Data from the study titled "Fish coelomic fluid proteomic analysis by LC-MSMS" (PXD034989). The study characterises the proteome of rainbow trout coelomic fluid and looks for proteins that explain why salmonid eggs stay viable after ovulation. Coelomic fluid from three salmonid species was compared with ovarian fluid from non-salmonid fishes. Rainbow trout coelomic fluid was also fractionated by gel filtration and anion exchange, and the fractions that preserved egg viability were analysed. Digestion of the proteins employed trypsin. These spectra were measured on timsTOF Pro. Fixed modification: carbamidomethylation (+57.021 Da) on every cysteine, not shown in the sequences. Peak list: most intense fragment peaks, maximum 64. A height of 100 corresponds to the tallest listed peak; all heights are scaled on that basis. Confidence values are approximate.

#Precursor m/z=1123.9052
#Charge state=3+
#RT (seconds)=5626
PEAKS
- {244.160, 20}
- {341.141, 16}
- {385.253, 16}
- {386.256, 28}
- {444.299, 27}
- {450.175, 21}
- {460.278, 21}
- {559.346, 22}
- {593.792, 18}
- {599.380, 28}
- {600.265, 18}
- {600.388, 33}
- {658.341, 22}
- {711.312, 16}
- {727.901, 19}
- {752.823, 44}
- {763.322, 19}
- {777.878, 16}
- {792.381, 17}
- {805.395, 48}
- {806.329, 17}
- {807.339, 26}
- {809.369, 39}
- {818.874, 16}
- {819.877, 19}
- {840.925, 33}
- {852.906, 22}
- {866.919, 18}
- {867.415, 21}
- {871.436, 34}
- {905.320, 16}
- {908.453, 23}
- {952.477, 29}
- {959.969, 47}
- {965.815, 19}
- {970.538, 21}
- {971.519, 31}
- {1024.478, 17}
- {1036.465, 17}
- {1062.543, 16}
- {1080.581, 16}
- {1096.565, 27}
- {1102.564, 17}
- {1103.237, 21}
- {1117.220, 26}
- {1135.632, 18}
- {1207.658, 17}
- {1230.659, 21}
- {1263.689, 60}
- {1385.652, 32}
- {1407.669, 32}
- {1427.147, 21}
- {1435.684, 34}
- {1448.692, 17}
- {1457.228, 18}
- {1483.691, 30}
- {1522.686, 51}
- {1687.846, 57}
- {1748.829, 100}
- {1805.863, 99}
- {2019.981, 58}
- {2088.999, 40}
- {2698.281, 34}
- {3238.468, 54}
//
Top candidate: M(+15.99)FQM(+15.99)HVPGTTTSATLIGLTSGASYNVIVEALK
Probability correct: 0.90
Alternative assignments: none
Molecular formula: C148H241N37O48S2
Precursor error: -1.7 ppm
Share of listed intensity explained: 37%
Backbone bonds with an ion: 13 of 31
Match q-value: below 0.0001
Observed mass: 3368.694 Da
Order not fixed by the main ion series: M1-V6, P7-A13, G21-A22, S23-N25, E29-K32
Fragment ions:
b16 1748.829
b17 1805.863
y12 1263.689
b19 2019.981
b14 1522.686
b18++ 959.969
b14-H2O++ 752.823
b20-H2O 2088.999
b15-H2O++ 809.369
b26 2698.281
y7++ 386.256
y5 559.346
y4 460.278
y10 1135.632
b6 806.329
b13++ 711.312